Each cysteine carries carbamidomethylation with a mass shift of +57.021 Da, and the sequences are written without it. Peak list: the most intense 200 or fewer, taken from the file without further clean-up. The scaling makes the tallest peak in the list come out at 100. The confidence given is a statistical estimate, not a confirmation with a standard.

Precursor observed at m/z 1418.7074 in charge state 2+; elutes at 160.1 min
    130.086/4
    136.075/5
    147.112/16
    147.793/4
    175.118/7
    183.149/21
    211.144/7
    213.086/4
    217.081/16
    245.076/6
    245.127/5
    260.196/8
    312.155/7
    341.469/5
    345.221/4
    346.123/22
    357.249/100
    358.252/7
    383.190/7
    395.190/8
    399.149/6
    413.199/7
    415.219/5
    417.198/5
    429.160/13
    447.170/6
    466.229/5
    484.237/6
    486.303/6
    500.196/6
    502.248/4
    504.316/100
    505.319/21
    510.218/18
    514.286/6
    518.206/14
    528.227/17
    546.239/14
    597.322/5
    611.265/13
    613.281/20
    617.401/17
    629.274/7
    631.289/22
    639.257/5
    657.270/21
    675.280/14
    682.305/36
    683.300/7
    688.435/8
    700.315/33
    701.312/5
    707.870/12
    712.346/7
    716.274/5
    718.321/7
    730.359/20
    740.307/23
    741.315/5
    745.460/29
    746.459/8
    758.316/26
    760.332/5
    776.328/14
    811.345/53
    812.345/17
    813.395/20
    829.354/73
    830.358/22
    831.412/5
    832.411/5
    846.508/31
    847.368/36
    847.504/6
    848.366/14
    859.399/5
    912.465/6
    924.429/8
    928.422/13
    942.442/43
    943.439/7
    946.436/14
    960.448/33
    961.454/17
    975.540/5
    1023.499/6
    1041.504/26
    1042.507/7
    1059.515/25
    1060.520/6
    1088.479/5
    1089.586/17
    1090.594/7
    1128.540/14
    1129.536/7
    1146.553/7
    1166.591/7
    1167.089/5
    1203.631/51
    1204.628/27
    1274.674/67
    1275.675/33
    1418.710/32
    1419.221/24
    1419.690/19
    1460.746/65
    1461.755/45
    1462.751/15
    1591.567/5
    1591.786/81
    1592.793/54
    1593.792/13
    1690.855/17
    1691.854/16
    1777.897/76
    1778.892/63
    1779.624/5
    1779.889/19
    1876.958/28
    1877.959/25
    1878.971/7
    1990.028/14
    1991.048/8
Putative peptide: ESITDETALVSVMWANNETGAIFPIK [99%]
Mods: none
Elemental formula: C126H198N30O42S
Explained intensity: 75%
Bond coverage: 22 of 25
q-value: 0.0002
Fragment annotation: 147.112 [y1]; 260.196 [y2]; 357.249 [y3]; 504.316 [y4]; 617.401 [y5]; 688.435 [y6]; 745.460 [y7]; 846.508 [y8]; 975.540 [y9]; 1089.586 [y10]; 1203.631 [y11]; 1274.674 [y12]; 1460.746 [y13]; 1591.786 [y14]; 1690.855 [y15]; 1777.897 [y16]; 1876.958 [y17]; 1990.028 [y18]; 217.081 [b2]; 546.239 [b5]; 675.280 [b6]; 776.328 [b7]; 847.368 [b8]; 960.448 [b9]; 1059.515 [b10]; 1146.553 [b11]; 130.086 [y1-NH3]; 486.303 [y4-H2O]; 312.155 [b3-H2O]; 413.199 [b4-H2O]; 528.227 [b5-H2O]; 657.270 [b6-H2O]; 758.316 [b7-H2O]; 829.354 [b8-H2O]; 942.442 [b9-H2O]; 1041.504 [b10-H2O]; 1128.540 [b11-H2O]; 1418.710 [prec^2]; 183.149 [int PI-CO]; 211.144 [int PI]; 245.076 [int DE]; 245.127 [int FP]; 346.123 [int TDE]; 415.219 [int ETAL]; 417.198 [int SITD]; 447.170 [int TDET]; 358.252 [y3 isotope]; 505.319 [y4 isotope]; 746.459 [y7 isotope]; 830.358 [b8-H2O isotope]; 847.504 [y8 isotope]; 848.366 [b8 isotope]; 943.439 [b9-H2O isotope]; 961.454 [b9 isotope]; 1042.507 [b10-H2O isotope]; 1060.520 [b10 isotope]; 1090.594 [y10 isotope]; 1129.536 [b11-H2O isotope]; 1204.628 [y11 isotope]; 1275.675 [y12 isotope]; 1419.221 [prec^2 isotope]; 1461.755 [y13 isotope]; 1462.751 [y13 2nd isotope]; 1592.793 [y14 isotope]; 1593.792 [y14 2nd isotope]; 1691.854 [y15 isotope]; 1778.892 [y16 isotope]; 1779.889 [y16 2nd isotope]; 1877.959 [y17 isotope]; 1878.971 [y17 2nd isotope]

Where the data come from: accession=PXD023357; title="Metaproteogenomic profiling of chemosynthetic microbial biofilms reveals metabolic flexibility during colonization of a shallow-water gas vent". Sample details: organism: microbial mat metagenome (Epsilon- and Gammaproteobacteria); material: filamentous microbial biofilm; setting: shallow-water marine gas vent, about 3 m depth; extract: total protein, Laemmli buffer and urea, in-gel trypsin digest; method: label-free nanoLC-MS/MS, C18, Q Exactive HF, data-dependent acquisition. Cleaved with trypsin.